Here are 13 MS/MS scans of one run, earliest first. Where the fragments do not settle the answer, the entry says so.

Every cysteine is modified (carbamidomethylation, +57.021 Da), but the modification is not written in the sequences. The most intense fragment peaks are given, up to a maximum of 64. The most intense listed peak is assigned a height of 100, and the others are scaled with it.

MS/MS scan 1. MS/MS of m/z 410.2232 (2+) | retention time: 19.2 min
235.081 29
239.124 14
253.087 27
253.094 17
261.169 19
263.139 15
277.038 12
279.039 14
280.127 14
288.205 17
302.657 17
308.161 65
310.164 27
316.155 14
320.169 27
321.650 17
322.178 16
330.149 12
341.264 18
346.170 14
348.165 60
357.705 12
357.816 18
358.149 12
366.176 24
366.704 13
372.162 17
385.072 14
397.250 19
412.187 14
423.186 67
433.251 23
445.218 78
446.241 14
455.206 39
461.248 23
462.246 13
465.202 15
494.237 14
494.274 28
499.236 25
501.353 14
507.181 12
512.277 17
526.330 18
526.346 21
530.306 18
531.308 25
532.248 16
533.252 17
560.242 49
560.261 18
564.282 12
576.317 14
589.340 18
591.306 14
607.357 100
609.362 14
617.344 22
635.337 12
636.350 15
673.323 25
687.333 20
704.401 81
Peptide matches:
#1 DPID(-18.01)HIK 0.85
Elemental formula: C37H58N10O11; Calculated monoisotopic mass: 818.4287 Da; Share of listed intensity explained: 42%; Bond coverage: 6 of 6; Species: Caulobacter vibrioides
Ions assigned:
607.36 → y5+
704.40 → y6+
445.22 → internal PID(-18.01)H
423.19 → b4+
308.16 → b3-H2O+
348.17 → internal ID(-18.01)H
560.24 → b5+
494.27 → y4+
673.32 → b6+
461.25 → internal ID(-18.01)HI
397.25 → y3+
589.34 → y5-H2O+
532.25 → a5+
239.12 → y4-NH3++

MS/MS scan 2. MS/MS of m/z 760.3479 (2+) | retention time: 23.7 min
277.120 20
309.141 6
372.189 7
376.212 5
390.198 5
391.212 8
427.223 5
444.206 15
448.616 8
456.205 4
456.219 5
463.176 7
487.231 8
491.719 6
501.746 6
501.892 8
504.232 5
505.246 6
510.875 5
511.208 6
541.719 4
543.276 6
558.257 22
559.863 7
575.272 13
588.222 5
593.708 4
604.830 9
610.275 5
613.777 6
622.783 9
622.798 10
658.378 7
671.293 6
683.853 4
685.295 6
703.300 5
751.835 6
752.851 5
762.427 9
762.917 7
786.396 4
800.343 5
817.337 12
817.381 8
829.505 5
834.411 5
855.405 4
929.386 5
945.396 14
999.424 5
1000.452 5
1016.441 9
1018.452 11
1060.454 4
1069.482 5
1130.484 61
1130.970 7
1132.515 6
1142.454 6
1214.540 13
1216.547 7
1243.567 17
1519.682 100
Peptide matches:
#1 FQ(+0.98)INAQNCVHCK 0.95
Elemental formula: C63H98N20O20S2; Calculated monoisotopic mass: 1518.6708 Da; Share of listed intensity explained: 55%; Bond coverage: 8 of 11; Species: Caulobacter vibrioides
Ions assigned:
1519.68 → precursor+
1130.48 → y9+
558.26 → b5-NH3+
277.12 → b2+
1243.57 → y10+
444.21 → y3+
945.40 → y7+
575.27 → b5+
817.34 → y6+
1016.44 → y8+
817.38 → b7+
372.19 → b3-H2O+
543.28 → y4+
511.21 → internal NCVH
751.84 → precursor-NH3++
613.78 → y10-NH3++
703.30 → y5+
390.20 → b3+
999.42 → y8-NH3+
800.34 → b7-NH3+

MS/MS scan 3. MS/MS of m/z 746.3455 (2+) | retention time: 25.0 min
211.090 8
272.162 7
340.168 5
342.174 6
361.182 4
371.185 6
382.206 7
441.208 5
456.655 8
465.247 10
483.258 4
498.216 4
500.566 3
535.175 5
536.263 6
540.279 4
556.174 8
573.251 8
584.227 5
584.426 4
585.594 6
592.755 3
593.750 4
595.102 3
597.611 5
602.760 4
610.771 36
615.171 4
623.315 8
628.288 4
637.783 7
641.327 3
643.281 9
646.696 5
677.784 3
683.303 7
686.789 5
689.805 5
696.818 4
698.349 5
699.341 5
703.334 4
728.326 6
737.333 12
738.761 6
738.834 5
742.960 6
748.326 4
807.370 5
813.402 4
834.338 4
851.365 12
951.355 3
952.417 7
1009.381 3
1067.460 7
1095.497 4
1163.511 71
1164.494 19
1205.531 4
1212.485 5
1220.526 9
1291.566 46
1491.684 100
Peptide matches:
#1 SLAGPGGTGNGFDGER 0.99
Elemental formula: C61H94N20O24; Calculated monoisotopic mass: 1490.6750 Da; Share of listed intensity explained: 57%; Bond coverage: 8 of 15; Species: Caulobacter vibrioides
Ions assigned:
1491.68 → precursor+
1163.51 → y12+
1291.57 → y14+
610.77 → y13++
851.37 → y8+
465.25 → b6-H2O+
1220.53 → y13+
623.32 → b8-H2O+
573.25 → y12-H2O++
272.16 → b3+
952.42 → y9+
698.35 → b9+
361.18 → y3+
540.28 → b7+
483.26 → b6+
834.34 → y8-NH3+
641.33 → b8+

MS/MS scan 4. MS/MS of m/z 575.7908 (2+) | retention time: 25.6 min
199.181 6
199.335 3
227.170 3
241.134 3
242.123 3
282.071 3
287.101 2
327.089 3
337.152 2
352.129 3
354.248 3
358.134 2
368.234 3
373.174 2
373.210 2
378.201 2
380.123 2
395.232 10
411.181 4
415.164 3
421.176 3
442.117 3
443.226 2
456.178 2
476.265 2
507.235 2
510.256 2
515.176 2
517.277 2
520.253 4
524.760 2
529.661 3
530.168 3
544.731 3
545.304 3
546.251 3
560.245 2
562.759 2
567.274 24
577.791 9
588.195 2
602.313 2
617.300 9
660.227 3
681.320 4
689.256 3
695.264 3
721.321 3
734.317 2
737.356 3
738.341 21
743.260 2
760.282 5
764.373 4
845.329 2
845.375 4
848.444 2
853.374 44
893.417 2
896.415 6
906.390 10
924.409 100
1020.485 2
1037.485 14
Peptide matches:
#1 LIADGNGDFTK 0.99
Elemental formula: C50H79N13O18; Calculated monoisotopic mass: 1149.5666 Da; Share of listed intensity explained: 62%; Bond coverage: 8 of 10; Species: Caulobacter vibrioides
Ions assigned:
924.41 → y9+
853.37 → y8+
567.27 → y5+
738.34 → y7+
1037.49 → y10+
395.23 → y3+
906.39 → y9-H2O+
199.18 → a2+
681.32 → y6+
721.32 → y7-NH3+
510.26 → y4+
287.10 → internal DGN
378.20 → y3-NH3+
358.13 → internal ADGN

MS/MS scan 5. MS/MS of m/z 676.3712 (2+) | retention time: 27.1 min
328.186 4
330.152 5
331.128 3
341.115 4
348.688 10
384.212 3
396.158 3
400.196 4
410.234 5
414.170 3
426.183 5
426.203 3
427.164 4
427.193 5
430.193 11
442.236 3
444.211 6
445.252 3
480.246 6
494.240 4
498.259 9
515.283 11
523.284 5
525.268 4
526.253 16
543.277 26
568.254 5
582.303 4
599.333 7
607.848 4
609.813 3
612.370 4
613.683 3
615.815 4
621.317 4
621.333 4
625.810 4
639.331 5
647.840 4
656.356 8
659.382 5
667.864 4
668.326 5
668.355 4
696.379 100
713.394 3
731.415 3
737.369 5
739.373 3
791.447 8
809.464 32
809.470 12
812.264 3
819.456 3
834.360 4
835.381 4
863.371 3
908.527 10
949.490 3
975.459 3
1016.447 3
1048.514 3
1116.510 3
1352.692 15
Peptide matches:
#1 LTN(+0.98)NVLPSTVHR 0.45
#2 LTNN(+0.98)VLPSTVHR 0.20
The peaks do not settle the modification site.
Ions assigned (top candidate):
696.38 → y6+
809.46 → y7+
543.28 → b5+
526.25 → b5-NH3+
430.19 → internal TN(+0.98)NV
515.28 → a5+
908.53 → y8+
348.69 → y6++
791.45 → y7-H2O+
656.36 → b6+
599.33 → y5+
444.21 → b4+
639.33 → b6-NH3+
582.30 → y5-NH3+
525.27 → b5-H2O+
667.86 → precursor-NH3++
426.20 → b4-H2O+

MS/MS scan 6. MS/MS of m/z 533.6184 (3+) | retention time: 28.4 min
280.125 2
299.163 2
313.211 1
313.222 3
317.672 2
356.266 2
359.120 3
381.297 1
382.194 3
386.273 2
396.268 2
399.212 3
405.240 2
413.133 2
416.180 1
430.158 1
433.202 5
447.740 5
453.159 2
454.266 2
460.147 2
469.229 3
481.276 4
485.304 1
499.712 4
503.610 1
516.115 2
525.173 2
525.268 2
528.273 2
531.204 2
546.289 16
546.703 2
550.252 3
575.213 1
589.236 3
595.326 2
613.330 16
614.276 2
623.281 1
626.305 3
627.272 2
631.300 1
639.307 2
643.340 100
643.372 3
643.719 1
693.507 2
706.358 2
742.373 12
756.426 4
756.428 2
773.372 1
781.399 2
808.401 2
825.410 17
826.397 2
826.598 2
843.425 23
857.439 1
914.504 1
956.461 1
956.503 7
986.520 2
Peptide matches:
#1 KAIANDETLPLEER 0.99
Elemental formula: C68H115N19O25; Calculated monoisotopic mass: 1597.8312 Da; Share of listed intensity explained: 71%; Bond coverage: 7 of 13; Species: Caulobacter vibrioides
Ions assigned:
643.34 → y5+
843.43 → b8+
825.41 → b8-H2O+
546.29 → y4+
613.33 → b6+
742.37 → b7+
956.50 → b9+
433.20 → y3+
481.28 → b5-NH3+
756.43 → y6+
469.23 → internal PLEE
359.12 → internal NDE
313.22 → b3+
986.52 → y8+
528.27 → y4-H2O+
595.33 → b6-H2O+
826.40 → b8-NH3+
416.18 → y3-NH3+
430.16 → internal ANDE

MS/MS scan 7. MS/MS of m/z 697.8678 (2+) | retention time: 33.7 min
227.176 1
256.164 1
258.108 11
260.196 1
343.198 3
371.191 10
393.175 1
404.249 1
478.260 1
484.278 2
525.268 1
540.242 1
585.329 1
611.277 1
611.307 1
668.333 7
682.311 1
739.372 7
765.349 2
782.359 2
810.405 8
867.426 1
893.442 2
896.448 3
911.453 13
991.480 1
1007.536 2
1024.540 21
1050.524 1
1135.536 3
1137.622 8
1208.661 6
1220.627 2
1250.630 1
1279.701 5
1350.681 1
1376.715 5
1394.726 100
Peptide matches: unassigned

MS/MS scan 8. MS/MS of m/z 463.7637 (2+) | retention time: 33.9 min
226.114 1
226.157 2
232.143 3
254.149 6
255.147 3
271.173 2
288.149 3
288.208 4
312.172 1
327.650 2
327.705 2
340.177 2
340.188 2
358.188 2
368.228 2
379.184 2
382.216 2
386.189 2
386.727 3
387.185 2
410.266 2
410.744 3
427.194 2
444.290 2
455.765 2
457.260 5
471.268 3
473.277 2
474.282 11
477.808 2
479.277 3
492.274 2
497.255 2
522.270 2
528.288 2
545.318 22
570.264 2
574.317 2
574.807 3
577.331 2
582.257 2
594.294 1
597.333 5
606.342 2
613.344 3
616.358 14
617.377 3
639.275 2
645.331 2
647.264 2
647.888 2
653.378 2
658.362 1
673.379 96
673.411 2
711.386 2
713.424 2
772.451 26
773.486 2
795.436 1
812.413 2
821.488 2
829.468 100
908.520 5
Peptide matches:
#1 PGVGAAWLR 0.99
Elemental formula: C43H67N13O10; Calculated monoisotopic mass: 925.5134 Da; Share of listed intensity explained: 73%; Bond coverage: 7 of 8; Species: Caulobacter vibrioides
Ions assigned:
829.47 → y8+
673.38 → y6+
772.45 → y7+
545.32 → y4+
616.36 → y5+
474.28 → y3+
254.15 → b3+
457.26 → y3-NH3+
288.21 → y2+
386.73 → y7++
271.17 → y2-NH3+
382.22 → b5+
226.16 → a3+
528.29 → y4-NH3+

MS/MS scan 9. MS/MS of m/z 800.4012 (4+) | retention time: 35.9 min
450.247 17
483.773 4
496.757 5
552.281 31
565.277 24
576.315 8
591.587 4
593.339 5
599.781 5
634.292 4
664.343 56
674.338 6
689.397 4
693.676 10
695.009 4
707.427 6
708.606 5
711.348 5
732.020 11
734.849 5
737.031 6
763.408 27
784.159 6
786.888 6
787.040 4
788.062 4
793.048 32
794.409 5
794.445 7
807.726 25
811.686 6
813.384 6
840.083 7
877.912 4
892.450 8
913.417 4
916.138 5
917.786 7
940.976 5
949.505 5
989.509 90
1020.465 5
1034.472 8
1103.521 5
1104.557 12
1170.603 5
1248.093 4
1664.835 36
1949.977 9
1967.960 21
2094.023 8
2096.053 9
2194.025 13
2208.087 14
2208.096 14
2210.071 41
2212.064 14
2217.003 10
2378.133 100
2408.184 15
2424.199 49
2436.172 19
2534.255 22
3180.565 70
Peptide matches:
#1 QLTHLLIYNN(+0.98)GEHPHQAQNPEVVDFAGR 0.50
#2 QLTHLLIYNNGEHPHQAQNPEVVDFAGR via the M+1 peak 0.15
#3 QLTHLLIYN(+0.98)NGEHPHQAQNPEVVDFAGR 0.10
Ions assigned (top candidate):
989.51 → y9+
664.34 → y6+
2210.07 → b19+
1664.84 → y15+
552.28 → y10++
763.41 → y7+
565.28 → y5+
1967.96 → b17+
2436.17 → b21+
450.25 → y4+
2408.18 → a21+
2217.00 → y20+
1949.98 → b17-H2O+
2096.05 → b18+
892.45 → y8+
576.32 → b5-NH3+
593.34 → b5+
689.40 → b6-NH3+

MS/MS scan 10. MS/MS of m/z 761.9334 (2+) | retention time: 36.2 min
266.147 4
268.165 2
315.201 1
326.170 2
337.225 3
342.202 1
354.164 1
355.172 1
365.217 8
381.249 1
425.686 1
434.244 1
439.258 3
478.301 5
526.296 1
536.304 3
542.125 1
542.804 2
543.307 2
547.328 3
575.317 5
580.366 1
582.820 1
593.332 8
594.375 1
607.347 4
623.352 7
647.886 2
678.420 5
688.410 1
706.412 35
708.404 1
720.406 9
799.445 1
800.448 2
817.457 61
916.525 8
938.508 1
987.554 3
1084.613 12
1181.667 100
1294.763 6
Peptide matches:
#1 IDLPPAVPPPPNAPK 0.99
Elemental formula: C72H115N17O19; Calculated monoisotopic mass: 1521.8555 Da; Share of listed intensity explained: 88%; Bond coverage: 10 of 14; Species: Caulobacter vibrioides
Ions assigned:
1181.67 → y12+
817.46 → y8+
706.41 → b7+
1084.61 → y11+
720.41 → y7+
365.22 → internal PPAV
916.53 → y9+
623.35 → y6+
1294.76 → y13+
678.42 → a7+
607.35 → b6+
266.15 → internal PPA
987.55 → y10+
536.30 → b5+
439.26 → b4+
647.89 → y13++
543.31 → y11++ iso1
542.80 → y11++
326.17 → internal DLP
268.17 → internal PAV
582.82 → y12-NH3++
688.41 → b7-H2O+
315.20 → y3+
342.20 → b3+
526.30 → y5+

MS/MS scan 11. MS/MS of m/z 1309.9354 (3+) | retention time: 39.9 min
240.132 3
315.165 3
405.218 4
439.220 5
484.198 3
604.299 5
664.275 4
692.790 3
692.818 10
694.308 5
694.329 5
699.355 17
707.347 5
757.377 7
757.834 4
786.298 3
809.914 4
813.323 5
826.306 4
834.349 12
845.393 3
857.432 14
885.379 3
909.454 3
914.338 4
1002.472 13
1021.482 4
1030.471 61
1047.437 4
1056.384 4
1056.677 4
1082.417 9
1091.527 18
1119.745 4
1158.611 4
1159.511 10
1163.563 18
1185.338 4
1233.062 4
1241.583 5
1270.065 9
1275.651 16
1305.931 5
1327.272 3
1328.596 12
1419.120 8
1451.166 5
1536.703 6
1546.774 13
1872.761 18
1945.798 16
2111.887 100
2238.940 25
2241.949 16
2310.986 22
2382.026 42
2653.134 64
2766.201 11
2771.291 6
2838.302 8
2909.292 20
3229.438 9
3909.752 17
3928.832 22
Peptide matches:
#1 EVIDLEGTYAAIN(+0.98)GVAAQPAAEDDEGPAEPVDDEAGEAK 0.80
Ions assigned:
2111.89 → y21+
2653.13 → y27+
1030.47 → y10+
2382.03 → y24+
2310.99 → y23+
1872.76 → y18+
1091.53 → b10+
699.36 → b6+
1275.65 → b12+
857.43 → b8+
1546.77 → b15+
1002.47 → b9-H2O+
834.35 → y8+
2766.20 → y28+
1159.51 → y11+
692.82 → y14++
3229.44 → y33+
1419.12 → y29++
439.22 → b4-H2O+
604.30 → y6+
1047.44 → y21-H2O++

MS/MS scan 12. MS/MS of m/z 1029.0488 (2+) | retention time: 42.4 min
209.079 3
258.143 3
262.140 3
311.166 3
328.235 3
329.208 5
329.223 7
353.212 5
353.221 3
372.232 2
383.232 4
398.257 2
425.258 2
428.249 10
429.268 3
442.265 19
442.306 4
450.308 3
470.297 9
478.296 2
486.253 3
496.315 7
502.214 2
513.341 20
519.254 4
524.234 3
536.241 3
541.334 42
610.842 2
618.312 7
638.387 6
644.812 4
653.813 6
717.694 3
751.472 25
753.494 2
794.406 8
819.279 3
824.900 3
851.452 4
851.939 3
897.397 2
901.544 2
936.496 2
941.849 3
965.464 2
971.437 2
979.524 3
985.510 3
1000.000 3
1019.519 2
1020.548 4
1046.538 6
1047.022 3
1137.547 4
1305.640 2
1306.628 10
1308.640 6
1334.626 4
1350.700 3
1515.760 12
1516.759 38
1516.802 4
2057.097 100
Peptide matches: not identified

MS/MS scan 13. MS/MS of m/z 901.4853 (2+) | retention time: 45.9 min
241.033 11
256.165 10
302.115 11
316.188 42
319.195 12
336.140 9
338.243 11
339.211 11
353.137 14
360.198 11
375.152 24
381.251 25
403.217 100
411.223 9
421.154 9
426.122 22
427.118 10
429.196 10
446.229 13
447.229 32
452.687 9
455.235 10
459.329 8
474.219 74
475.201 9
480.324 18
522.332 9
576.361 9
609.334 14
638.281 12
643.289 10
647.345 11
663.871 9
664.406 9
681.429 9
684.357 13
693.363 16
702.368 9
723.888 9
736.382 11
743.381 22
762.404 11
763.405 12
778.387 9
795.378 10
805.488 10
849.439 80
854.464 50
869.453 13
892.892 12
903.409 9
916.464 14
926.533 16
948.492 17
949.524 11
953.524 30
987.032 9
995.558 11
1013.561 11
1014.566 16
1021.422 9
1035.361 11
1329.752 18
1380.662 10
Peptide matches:
#1 N(+0.98)STAVPLGLVSPYVSPLS 0.85
Elemental formula: C82H132N18O27; Calculated monoisotopic mass: 1800.9509 Da; Share of listed intensity explained: 42%; Bond coverage: 8 of 17; Species: Caulobacter vibrioides
Ions assigned:
403.22 → y4+
849.44 → y8+
474.22 → b5+
854.46 → b9+
316.19 → y3+
953.52 → b10+
381.25 → internal AVPL
375.15 → b4+
684.36 → b7+
647.35 → y6-H2O+
762.40 → y7+

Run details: Organism(s): Caulobacter vibrioides NA1000. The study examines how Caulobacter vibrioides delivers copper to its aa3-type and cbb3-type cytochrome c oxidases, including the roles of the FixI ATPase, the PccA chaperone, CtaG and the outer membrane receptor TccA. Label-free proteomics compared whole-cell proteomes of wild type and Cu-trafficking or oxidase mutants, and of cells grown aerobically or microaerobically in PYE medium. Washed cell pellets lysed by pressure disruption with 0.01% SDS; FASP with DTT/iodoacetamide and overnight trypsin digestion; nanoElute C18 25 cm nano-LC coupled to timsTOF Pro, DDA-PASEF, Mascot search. Conditions of this sample: strain: NA1000; material: whole cells. The proteins were cleaved with trypsin. The instrument used was timsTOF Pro.